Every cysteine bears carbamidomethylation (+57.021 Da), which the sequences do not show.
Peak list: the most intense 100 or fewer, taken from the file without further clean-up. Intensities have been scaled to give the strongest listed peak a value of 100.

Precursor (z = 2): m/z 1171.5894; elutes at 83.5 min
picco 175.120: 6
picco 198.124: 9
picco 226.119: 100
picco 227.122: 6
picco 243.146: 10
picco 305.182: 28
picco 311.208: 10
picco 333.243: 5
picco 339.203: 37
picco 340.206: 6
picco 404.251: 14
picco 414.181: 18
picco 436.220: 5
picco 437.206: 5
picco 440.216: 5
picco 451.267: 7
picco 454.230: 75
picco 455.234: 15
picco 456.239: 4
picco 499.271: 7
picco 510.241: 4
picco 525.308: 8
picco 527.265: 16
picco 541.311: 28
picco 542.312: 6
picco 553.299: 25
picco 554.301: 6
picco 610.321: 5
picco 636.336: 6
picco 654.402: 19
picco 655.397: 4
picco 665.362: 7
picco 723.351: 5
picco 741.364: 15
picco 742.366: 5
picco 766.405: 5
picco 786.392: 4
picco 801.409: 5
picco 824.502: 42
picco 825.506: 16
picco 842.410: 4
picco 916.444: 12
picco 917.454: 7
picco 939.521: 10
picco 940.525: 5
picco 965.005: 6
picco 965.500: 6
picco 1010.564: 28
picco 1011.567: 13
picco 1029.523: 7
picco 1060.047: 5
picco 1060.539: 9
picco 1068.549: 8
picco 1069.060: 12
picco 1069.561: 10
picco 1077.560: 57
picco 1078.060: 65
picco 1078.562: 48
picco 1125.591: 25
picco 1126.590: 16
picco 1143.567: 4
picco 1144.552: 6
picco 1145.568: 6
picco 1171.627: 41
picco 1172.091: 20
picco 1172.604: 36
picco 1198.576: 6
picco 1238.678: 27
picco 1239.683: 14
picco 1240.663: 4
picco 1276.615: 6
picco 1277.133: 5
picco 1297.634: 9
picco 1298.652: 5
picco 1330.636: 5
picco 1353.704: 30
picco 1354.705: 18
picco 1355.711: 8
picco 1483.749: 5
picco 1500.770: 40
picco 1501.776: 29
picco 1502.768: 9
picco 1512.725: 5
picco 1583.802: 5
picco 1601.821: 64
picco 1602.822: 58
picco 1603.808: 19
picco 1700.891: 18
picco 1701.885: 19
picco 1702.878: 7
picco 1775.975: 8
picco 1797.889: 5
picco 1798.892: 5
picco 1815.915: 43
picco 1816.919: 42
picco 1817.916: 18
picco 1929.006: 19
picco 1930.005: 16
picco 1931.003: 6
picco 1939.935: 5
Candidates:
1. GMPQIDVTFDIDADGILHVSAK	0.99
Molecular formula: C103H164N26O34S | Monoisotopic mass: 2341.1624 Da | Error: +0.8 ppm | Backbone bonds with an ion: 15 of 21 | Protein: Chaperone protein DnaK (dnaK, Q7N8Y4) | Protein positions: 468-489 | Protein's organism: Photorhabdus laumondii | Observed mass: 2341.164 Da | Order not shown by the fragments: G1-M2, P3-Q4, G15-L17, S20-K22
Annotation: int. PQ (226.119); int. PQID (454.230); y20²⁺+i (1078.060); y15 (1601.821); y15+i (1602.822); y20²⁺ (1077.560); y20²⁺+2i (1078.562); y17 (1815.915); y8 (824.502); y17+i (1816.919); y14 (1500.770); int. PQI (339.203); y13 (1353.704); y14+i (1501.776); y3 (305.182); y5 (541.311); y10 (1010.564); y12 (1238.678); y11 (1125.591); int. PQIDV (553.299); y18 (1929.006); y16+i (1701.885); y15+2i (1603.808); y13+i (1354.705); b4 (414.181); y16 (1700.891); y17+2i (1817.916); y8+i (825.506); y18+i (1930.005); y11+i (1126.590); b5 (527.265); b7 (741.364); int. PQID+i (455.234); y12+i (1239.683); y4 (404.251); y10+i (1011.567); y20-H2O²⁺+i (1069.060); y20-H2O²⁺+2i (1069.561); y9 (939.521); y14+2i (1502.768); int. PQ-CO (198.124); y13+2i (1355.711); y20-H2O²⁺ (1068.549); y16+2i (1702.878); a5 (499.271); int. PQIDV+i (554.301); y18+2i (1931.003); y5+i (542.312); y18²⁺+i (965.500); int. PQ+i (227.122); int. PQI+i (340.206); y18²⁺ (965.005); y15-H2O (1583.802); y9+i (940.525); y15²⁺ (801.409); b7+i (742.366); y14-NH3 (1483.749); b7-H2O (723.351); int. QIDV (456.239); b8 (842.410); b5-NH3 (510.241)

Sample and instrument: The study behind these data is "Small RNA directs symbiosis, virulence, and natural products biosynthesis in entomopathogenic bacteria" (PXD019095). The sample under study is from Photorhabdus laumondii. Cell pellets lysed in deoxycholate buffer, reduced with TCEP, alkylated with chloroacetamide, trypsin digested, desalted on C18 spin columns; nanoLC C18 30 min gradient on Q Exactive Plus, label-free quantification. The proteins had been digested by trypsin.